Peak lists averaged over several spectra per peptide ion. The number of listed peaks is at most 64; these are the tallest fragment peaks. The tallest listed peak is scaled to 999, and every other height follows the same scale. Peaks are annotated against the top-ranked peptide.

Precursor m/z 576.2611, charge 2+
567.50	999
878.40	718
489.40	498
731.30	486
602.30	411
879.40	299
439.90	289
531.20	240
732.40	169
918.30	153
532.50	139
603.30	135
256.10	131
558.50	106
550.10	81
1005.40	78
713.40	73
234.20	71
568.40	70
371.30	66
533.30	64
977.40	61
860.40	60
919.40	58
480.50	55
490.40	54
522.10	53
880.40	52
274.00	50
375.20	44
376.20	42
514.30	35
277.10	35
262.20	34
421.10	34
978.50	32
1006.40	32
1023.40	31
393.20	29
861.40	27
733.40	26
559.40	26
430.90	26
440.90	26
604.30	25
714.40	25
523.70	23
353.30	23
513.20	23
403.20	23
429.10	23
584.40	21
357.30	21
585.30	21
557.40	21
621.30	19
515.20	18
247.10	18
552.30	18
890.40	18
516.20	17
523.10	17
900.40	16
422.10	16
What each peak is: y2+ +SK (234.20) | y3+ +H (371.30) | y4+ +C[+57.0215] (531.20) | y5+ +A (602.30) | y6+ +E (731.30) | y7+ +F (878.40) | y7++ (439.90) | y8++ +V (489.40) | b4+ (421.10) | b5+ +E (550.10) | b6+ +A (621.30) | b8+ +C[+57.0215]H (918.30) | b9+ +S (1005.40) | y4-H2O+ (513.20) | y7-H2O+ (860.40) | b3-H2O+ (256.10) | b4-H2O+ (403.20) | b8-H2O+ (900.40) | a4+ (393.20) | p-H2O++ (567.50) | y6+ 13C (732.40) | y7+ 13C (879.40) | b8+ 13C (919.40) | b9+ 13C (1006.40)
Leading candidate: SSVFEAC[+57.0215]HSK (prob. 99%)
Monoisotopic mass: 1150.5077 Da | Backbone bonds with an ion: 8 of 9 | Protein match: Mucin-5B (MUC5B, Q98UI9) | Order not shown by the fragments: none

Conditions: The sample was prepared from Gallus gallus. How were the ions fragmented? By CID. Low-resolution MS/MS; allow 0.5 m/z on fragment masses.